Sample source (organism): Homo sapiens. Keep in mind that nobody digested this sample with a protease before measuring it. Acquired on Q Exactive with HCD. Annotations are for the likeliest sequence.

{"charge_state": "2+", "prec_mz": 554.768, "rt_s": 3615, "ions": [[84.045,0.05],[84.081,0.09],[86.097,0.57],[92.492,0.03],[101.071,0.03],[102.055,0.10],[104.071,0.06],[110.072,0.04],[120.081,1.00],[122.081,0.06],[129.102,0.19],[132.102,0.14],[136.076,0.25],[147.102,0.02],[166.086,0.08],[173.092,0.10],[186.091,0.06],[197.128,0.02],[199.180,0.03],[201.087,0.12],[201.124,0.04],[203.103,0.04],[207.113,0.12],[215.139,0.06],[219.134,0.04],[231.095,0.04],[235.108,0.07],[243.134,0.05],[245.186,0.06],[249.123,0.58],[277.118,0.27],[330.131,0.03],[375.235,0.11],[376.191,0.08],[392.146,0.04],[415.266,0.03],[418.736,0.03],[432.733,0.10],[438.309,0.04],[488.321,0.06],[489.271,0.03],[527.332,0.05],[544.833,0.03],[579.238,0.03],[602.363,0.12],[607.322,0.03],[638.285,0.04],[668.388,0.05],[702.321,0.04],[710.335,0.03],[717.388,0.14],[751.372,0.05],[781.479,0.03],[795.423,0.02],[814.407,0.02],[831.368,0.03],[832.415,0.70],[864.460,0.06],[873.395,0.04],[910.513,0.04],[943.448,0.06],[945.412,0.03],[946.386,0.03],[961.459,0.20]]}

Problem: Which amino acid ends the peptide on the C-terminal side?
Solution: That is leucine or isoleucine (L/I).

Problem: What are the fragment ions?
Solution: {"132.102": "y1+ +L", "219.134": "y2+ +S", "375.235": "y3+ +R", "488.321": "y4+ +I", "602.363": "y5+ +N", "717.388": "y6+ +D", "832.415": "y7+ +D", "961.459": "y8+ +E", "277.118": "b2+ +FE", "392.146": "b3+ +D", "201.124": "y2-H2O+", "814.407": "y7-H2O+", "943.448": "y8-H2O+", "249.123": "a2+", "84.045": "imm(E-H2O)", "86.097": "imm(L/I)", "102.055": "imm(E)", "120.081": "imm(F)"}

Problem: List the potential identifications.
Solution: FEDDNIRSL (high, 99%)